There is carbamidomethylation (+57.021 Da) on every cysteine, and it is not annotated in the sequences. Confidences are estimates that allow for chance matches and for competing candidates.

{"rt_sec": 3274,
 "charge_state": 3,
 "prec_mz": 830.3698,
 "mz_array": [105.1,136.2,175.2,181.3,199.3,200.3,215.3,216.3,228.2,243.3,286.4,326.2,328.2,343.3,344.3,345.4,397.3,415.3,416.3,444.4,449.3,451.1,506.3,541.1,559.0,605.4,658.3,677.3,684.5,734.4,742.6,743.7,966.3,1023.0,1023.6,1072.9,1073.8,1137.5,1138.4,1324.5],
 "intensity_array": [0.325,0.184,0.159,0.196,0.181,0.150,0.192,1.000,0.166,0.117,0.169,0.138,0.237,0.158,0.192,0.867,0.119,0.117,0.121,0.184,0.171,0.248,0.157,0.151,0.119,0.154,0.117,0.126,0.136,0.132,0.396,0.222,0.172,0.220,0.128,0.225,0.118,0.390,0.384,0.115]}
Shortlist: {"SQEVDVAYICTESSSHEDYIR as its M+1 isotope": "35%"}
Observed mass: 2488.088 Da (M+1 peak)
Marked peaks: 136.2 = imm. Y; 175.2 = y1; 199.3 = b2-17; 216.3 = b2; 328.2 = b3-17; 345.4 = b3; 416.3 = a4; 444.4 = b4; 658.3 = b6; 742.6 = y12^2+; 1023.0 = y17^2+; 1072.9 = y18^2+; 1137.5 = y19^2+

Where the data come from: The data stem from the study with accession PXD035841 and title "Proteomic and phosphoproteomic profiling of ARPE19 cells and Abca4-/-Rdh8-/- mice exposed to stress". The study's record names Homo sapiens and Mus musculus. Recorded for this sample: genotype: Abca4-/-Rdh8-/- double knockout; material: retina. The enzyme used for digestion was trypsin. Peptides were fragmented with HCD and the spectra were recorded on Orbitrap Fusion Lumos. Fragment tolerance: 0.5 m/z.